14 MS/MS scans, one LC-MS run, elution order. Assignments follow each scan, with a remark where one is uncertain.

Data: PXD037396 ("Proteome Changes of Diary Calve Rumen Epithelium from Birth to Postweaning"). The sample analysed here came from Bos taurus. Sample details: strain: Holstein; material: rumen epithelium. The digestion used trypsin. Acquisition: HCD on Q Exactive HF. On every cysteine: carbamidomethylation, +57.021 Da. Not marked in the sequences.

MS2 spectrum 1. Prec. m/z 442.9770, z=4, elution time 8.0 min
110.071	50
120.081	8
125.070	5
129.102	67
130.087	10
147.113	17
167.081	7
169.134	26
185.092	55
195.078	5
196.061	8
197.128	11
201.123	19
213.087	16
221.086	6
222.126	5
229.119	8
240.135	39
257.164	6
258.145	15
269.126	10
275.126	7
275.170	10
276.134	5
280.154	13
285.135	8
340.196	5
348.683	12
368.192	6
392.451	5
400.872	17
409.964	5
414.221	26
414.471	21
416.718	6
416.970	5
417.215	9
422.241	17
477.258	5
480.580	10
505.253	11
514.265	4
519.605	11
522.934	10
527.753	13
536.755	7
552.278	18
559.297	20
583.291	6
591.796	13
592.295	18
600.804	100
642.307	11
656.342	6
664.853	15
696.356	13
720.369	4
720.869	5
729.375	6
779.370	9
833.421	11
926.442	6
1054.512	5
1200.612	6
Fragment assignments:
147.113: y1 +K
275.170: y2 +Q
422.241: y3 +F
559.297: y4 +H
280.154: y4 2+
696.356: y5 +H
348.683: y5 2+
833.421: y6 +H
417.215: y6 2+
552.278: y9 2+ +GNV
1200.612: y10 +P
600.804: y10 2+
400.872: y10 3+
664.853: y11 2+ +K
729.375: y12 2+ +E
519.605: y13 3+ +V
414.221: y14 4+ +P
213.087: b2 +DP
129.102: y1-H2O
130.087: y1-NH3
258.145: y2-NH3
592.295: y10-NH3 2+
656.342: y11-NH3 2+
720.369: y12-H2O 2+
720.869: y12-NH3 2+
195.078: b2-H2O
185.092: a2
169.134: internal PV-CO
197.128: internal PV
201.123: internal VE-CO
229.119: internal VE
269.126: internal PGN
275.126: internal HH
276.134: internal FQ
285.135: internal HF
368.192: internal PGNV
505.253: internal PGNVH
642.307: internal PGNVHH
110.071: imm H
120.081: imm F
414.471: y14 4+ 13C
Candidates:
1) DPVEKPGNVHHHFQK	very strong, 99%
Bonds covered: 12 of 14

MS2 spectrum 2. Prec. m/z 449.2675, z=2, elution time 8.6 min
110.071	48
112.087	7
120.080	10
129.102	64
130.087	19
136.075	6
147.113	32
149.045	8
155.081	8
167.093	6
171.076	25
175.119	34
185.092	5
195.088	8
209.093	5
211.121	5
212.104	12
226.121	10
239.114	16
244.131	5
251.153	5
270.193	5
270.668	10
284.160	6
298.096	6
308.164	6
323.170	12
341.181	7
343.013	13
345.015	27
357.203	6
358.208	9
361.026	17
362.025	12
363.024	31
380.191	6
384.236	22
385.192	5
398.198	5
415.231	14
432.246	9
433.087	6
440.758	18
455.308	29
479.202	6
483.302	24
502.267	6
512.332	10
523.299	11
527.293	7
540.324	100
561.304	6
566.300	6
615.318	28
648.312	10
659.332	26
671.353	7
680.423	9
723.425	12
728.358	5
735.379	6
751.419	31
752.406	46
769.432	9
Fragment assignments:
147.113: y1 +K
358.208: y3 +PN
415.231: y4 +G
270.193: b2 +RL
384.236: b3 +N
483.302: b4 +V
540.324: b5 +G
270.668: b5 2+
751.419: b7 +PN
129.102: y1-H2O
130.087: y1-NH3
244.131: y2-NH3
341.181: y3-NH3
398.198: y4-NH3
523.299: b5-NH3
455.308: a4
512.332: a5
723.425: a7
440.758: prec-NH3 2+
112.087: imm R-NH3
Candidates:
1) RLNVGPNK	very strong, 99%
Bonds covered: 5 of 7

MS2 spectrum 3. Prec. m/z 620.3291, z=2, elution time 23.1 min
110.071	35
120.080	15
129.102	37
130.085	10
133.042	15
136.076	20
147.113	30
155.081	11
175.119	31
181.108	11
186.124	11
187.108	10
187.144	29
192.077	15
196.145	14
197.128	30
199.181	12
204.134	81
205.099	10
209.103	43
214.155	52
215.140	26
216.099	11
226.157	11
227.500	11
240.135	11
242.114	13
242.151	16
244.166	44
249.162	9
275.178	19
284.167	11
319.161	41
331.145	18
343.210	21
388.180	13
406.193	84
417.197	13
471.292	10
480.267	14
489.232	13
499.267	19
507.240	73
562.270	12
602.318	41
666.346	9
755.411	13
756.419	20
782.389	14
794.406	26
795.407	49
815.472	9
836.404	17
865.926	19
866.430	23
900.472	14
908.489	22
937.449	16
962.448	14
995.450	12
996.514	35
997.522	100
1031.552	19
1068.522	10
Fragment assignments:
147.113: y1 +K
244.166: y2 +P
471.292: y4 +NL
1031.552: y10
209.103: b2 +AH
129.102: y1-H2O
130.085: y1-NH3
226.157: y2-H2O
181.108: a2
110.071: imm H
Candidates:
1) AHSSMVGVNLPK	strong, 90%
Bonds covered: 4 of 11
Probable second peptide in the scan: VACIGAWHPAR/2 at m/z 619.31, with y1 175.119, b3 331.145, y3 343.210, y4 480.267, y5 666.346, y7 794.406

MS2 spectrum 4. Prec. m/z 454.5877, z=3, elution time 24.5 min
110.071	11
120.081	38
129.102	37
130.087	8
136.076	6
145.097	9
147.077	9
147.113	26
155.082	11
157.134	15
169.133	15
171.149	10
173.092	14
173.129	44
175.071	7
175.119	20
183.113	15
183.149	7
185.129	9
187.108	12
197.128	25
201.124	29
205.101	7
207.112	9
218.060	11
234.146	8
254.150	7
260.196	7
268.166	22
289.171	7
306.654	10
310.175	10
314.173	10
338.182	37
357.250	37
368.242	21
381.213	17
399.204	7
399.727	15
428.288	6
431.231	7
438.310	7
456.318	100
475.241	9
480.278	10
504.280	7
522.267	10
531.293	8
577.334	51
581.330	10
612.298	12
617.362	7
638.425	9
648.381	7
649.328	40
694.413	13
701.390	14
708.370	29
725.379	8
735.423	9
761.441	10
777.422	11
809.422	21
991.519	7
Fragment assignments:
175.119: y1 +R
338.182: y2 +Y
649.328: y5 +PVD
777.422: y6 +K
991.519: y8 +DV
173.092: b2 +AT
155.082: b2-H2O
254.150: b3-H2O
504.280: b10-NH3 2+
145.097: a2
136.076: imm Y
Candidates:
1) ATVVDVKPVDYR	very strong, 99%
Bonds covered: 6 of 11
Probable second peptide in the scan: VTMPVAYK/2 at m/z 454.75, with y1 147.113, b2 201.124, y2 310.175, y3 381.213, y4 480.278, y5 577.334, y6 708.370, y7 809.422

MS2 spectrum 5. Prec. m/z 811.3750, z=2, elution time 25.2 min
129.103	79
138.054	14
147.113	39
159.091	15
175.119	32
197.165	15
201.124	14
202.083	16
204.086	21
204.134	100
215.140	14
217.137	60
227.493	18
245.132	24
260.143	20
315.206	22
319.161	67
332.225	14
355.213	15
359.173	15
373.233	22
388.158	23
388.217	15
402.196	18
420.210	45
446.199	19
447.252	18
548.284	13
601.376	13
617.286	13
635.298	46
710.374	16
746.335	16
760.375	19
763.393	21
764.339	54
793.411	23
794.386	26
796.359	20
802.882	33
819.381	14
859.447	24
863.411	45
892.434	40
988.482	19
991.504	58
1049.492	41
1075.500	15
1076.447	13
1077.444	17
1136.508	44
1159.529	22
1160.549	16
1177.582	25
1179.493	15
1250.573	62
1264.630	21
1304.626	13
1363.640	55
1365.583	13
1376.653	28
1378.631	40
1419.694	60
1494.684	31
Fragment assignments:
147.113: y1 +K
315.206: y3 +PA
1365.583: y11
1179.493: b9
129.103: y1-H2O
201.124: y2-NH3
159.091: imm W
Candidates:
1) KQCDWFQADQPAK	strong, 90%
Bonds covered: 4 of 12

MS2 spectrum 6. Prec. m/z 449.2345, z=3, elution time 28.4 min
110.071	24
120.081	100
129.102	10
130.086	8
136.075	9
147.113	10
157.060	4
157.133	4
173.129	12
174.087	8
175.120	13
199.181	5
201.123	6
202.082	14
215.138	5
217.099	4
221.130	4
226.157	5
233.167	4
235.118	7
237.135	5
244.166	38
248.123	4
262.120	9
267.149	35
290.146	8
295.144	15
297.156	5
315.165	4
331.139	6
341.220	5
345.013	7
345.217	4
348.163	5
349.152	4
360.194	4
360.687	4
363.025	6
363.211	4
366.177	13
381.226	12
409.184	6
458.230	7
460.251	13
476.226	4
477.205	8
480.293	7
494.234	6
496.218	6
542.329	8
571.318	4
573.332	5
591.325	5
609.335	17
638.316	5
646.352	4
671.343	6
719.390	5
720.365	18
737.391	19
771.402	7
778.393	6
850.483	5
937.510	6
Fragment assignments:
147.113: y1 +K
244.166: y2 +P
381.226: y3 +H
480.293: y4 +V
609.335: y5 +E
737.391: y6 +Q
850.483: y7 +L
937.510: y8 +S
295.144: b2 +FF
409.184: b3 +N
496.218: b4 +S
129.102: y1-H2O
130.086: y1-NH3
226.157: y2-H2O
363.211: y3-H2O
591.325: y5-H2O
719.390: y6-H2O
720.365: y6-NH3
360.194: y6-H2O 2+
360.687: y6-NH3 2+
460.251: y8-H2O 2+
267.149: a2
173.129: internal SL-CO
174.087: internal NS-CO
201.123: internal SL
202.082: internal NS
235.118: internal HP
237.135: internal VH
262.120: internal FN
297.156: internal NSL-H2O
315.165: internal NSL
331.139: internal FNS-H2O
349.152: internal FNS
366.177: internal EVH
494.234: internal QEVH
110.071: imm H
120.081: imm F
Candidates:
1) FFNSLQEVHPK	very strong, 99%
Bonds covered: 9 of 10

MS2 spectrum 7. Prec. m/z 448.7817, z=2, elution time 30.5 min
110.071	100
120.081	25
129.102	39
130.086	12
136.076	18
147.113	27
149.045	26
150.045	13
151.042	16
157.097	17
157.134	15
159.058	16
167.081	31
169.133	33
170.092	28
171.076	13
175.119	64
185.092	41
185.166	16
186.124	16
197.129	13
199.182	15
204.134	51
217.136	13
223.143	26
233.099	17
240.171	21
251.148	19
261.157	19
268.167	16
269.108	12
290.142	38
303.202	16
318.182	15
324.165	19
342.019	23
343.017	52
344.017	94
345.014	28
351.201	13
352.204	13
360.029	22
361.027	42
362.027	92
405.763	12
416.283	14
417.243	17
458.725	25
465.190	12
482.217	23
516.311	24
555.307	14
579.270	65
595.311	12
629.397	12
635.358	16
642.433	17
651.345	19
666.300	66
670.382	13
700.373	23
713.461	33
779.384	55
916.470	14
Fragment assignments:
175.119: y1 +R
516.311: y4 +DLL
670.382: y6 +PG
199.182: a2
Candidates:
1) LLPGDLLR	strong, 90%
Bonds covered: 3 of 7

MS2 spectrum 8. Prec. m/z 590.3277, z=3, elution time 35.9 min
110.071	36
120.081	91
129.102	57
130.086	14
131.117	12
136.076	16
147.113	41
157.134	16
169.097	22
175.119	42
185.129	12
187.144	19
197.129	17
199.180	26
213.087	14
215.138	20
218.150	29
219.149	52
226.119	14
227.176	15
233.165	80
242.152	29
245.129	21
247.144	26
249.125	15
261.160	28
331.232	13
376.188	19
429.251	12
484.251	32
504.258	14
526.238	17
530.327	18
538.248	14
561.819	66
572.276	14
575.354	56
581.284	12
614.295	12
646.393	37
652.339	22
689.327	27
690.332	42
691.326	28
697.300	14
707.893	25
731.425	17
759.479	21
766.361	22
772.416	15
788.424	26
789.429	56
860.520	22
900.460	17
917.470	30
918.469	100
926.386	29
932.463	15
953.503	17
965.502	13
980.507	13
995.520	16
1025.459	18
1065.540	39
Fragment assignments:
147.113: y1 +K
218.150: y2 +A
331.232: y3 +I
575.354: y5 +PF
646.393: y6 +A
759.479: y7 +L
860.520: y8 +T
484.251: b5
652.339: b7 +PA
129.102: y1-H2O
130.086: y1-NH3
226.119: b2-NH3
429.251: internal LAPF
120.081: imm F
Candidates:
1) KNPGSPAQETLAPFIAK	very strong, 99%
Bonds covered: 9 of 16

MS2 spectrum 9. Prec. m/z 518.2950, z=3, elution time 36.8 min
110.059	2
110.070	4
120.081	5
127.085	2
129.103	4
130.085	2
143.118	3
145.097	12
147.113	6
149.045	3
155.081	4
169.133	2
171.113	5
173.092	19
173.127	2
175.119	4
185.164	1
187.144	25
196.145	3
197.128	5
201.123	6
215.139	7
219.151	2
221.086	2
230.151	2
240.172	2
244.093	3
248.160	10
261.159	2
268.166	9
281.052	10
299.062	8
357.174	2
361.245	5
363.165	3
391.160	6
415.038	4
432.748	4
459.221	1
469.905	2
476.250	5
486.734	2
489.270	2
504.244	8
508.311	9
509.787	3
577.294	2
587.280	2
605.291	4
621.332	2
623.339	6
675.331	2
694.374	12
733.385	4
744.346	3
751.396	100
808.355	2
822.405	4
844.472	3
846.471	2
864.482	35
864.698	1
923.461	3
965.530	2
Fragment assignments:
175.119: y1 +R
489.270: y5
844.472: y8 +NQI
215.139: b2 +TL
476.250: b8 2+
197.128: b2-H2O
187.144: a2
110.070: imm H
Candidates:
1) TLMILHNQITGVGR	weak, 60%
2) LFNEKGKEVFTLK	very weak, 15%

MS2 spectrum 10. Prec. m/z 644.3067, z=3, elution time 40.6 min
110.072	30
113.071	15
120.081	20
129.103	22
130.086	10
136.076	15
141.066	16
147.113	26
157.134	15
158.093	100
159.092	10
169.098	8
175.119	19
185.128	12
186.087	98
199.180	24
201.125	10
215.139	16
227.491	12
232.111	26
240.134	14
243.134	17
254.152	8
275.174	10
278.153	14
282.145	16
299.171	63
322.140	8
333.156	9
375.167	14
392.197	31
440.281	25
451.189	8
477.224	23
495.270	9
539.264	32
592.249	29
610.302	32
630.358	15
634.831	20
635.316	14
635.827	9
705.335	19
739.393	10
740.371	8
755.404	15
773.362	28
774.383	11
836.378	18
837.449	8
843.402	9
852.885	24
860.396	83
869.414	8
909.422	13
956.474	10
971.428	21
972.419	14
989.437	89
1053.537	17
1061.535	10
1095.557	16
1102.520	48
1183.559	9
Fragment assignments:
175.119: y1 +R
477.224: y4 +AAC
592.249: y5 +D
705.335: y6 +L
836.378: y7 +M
852.885: y14 2+
909.422: y15 2+ +I
1095.557: b9
158.093: y1-NH3
199.180: a2
159.092: imm W
Candidates:
1) LIGRPWNEEMLDAACR	strong, 90%
Bonds covered: 7 of 15

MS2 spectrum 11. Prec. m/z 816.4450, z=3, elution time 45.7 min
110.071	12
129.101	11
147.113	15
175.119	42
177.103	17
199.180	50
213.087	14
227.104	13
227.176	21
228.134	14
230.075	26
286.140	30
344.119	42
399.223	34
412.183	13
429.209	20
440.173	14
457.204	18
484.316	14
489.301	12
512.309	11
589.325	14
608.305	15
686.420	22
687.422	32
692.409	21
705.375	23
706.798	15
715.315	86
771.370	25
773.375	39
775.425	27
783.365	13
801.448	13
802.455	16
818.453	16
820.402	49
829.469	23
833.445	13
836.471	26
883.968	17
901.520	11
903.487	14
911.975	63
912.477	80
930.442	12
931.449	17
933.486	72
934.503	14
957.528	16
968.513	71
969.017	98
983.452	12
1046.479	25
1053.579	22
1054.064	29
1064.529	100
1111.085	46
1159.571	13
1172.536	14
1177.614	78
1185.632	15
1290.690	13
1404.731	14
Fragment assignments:
175.119: y1 +R
775.425: y13 2+
911.975: y16 2+ +GTD
968.513: y17 2+ +L
1053.579: y19 2+ +GI
1111.085: y20 2+ +D
227.176: b2 +II
399.223: b4 +DG
512.309: b5 +I
199.180: a2
484.316: a5
286.140: internal IDG
912.477: y16 2+ 13C
969.017: y17 2+ 13C
Candidates:
1) IIDGILGTDEGQQILQRPVPER	strong, 90%
Bonds covered: 7 of 21
Probable second peptide in the scan: NDGGLLMIDSETAGIK/2 at m/z 817.41, with y1 147.113, b2 230.075, b4 344.119, b5 457.204, y5 489.301, y7 705.375, y8 820.402, y9 933.486, y10 1064.529, y11 1177.614

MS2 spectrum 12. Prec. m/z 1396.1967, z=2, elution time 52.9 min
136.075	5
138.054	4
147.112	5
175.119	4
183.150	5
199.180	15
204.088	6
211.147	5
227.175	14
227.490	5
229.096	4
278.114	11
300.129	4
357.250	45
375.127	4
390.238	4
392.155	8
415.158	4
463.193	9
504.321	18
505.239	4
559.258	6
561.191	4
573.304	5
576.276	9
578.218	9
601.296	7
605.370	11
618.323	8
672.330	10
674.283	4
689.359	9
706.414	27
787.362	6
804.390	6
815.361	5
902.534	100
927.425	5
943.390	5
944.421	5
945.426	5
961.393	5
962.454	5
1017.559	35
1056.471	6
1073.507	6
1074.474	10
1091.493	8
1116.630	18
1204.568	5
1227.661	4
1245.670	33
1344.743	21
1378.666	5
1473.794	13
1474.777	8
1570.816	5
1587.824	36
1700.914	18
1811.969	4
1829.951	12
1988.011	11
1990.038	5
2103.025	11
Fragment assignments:
147.112: y1 +K
357.250: y3 +PL
504.321: y4 +F
605.370: y5 +T
706.414: y6 +T
902.534: y8 +PV
1017.559: y9 +D
1116.630: y10 +V
1245.670: y11 +E
1344.743: y12 +V
1473.794: y13 +E
1587.824: y14 +N
1700.914: y15 +I
1829.951: y16 +E
1988.011: y18 +GT
2103.025: y19 +D
227.175: b2 +II
390.238: b3 +Y
618.323: b5 +NN
689.359: b6 +A
804.390: b7 +D
962.454: b9 +GT
1091.493: b10 +E
1204.568: b11 +I
1227.661: y11-H2O
1570.816: y14-NH3
601.296: b5-NH3
672.330: b6-NH3
787.362: b7-NH3
945.426: b9-NH3
1074.474: b10-NH3
199.180: a2
278.114: internal YN
300.129: internal NNA
392.155: internal YNN
415.158: internal NNAD
463.193: internal YNNA
505.239: internal IYNN
136.075: imm Y
Candidates:
1) IIYNNADGTEINEVEVDPVTTFPLK	very strong, 99%
Bonds covered: 19 of 24

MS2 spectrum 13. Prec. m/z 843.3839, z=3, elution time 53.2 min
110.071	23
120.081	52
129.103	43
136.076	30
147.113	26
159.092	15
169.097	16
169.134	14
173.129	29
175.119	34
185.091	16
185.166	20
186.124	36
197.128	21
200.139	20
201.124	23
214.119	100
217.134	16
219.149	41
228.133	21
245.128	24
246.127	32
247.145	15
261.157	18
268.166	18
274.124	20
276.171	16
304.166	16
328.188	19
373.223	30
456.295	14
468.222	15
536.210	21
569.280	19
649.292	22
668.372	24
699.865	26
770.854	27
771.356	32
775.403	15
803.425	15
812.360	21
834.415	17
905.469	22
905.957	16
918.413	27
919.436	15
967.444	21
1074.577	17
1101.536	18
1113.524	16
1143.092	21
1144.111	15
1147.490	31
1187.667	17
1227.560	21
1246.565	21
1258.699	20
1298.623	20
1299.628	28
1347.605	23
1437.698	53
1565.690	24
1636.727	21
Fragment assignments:
175.119: y1 +R
569.280: y4 +EQH
918.413: y6 +WY
1147.490: y8 +ND
1246.565: y9 +V
1347.605: y10 +T
1565.690: y12 +SM
1636.727: y13 +A
967.444: y16 2+ +PSL
247.145: b2 +VF
304.166: b3 +G
219.149: a2
276.171: a3
110.071: imm H
120.081: imm F
136.076: imm Y
159.092: imm W
Candidates:
1) VFGAGYPSLASMTVNDWYEQHR	strong, 90%
Bonds covered: 11 of 21
Probable second peptide in the scan: VNIDFEPFKPINTSLYLCDNK/3 at m/z 843.09, with y1 147.113, b2 214.119, y2 261.157, y4 536.210, y6 812.360, y9 1113.524, y10 1227.560, y12 1437.698

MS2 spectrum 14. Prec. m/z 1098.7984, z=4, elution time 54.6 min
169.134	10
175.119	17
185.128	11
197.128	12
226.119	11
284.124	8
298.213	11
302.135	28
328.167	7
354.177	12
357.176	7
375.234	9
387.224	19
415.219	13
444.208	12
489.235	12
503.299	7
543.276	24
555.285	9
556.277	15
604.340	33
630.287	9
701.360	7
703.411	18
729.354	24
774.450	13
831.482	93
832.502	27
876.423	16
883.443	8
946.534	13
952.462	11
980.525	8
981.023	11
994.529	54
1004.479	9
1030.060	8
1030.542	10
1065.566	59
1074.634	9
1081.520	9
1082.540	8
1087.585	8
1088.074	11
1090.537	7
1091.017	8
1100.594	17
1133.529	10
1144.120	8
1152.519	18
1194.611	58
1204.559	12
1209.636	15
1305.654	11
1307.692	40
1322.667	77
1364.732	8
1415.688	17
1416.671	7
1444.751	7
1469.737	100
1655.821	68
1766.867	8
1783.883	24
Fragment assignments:
175.119: y1 +R
946.534: y8
1074.634: y9 +K
980.525: y17 2+
1030.060: y18 2+ +V
1144.120: y20 2+ +LD
1209.636: y21 2+ +M
1307.692: y23 2+ +PV
185.128: b2 +LA
298.213: b3 +L
1152.519: b11
604.340: y5-NH3
981.023: y17 2+ 13C
Candidates:
1) LALYTACGGMNPQQCLPVMLDVGTENEELLKDPLYIGLR	strong, 90%
Bonds covered: 11 of 38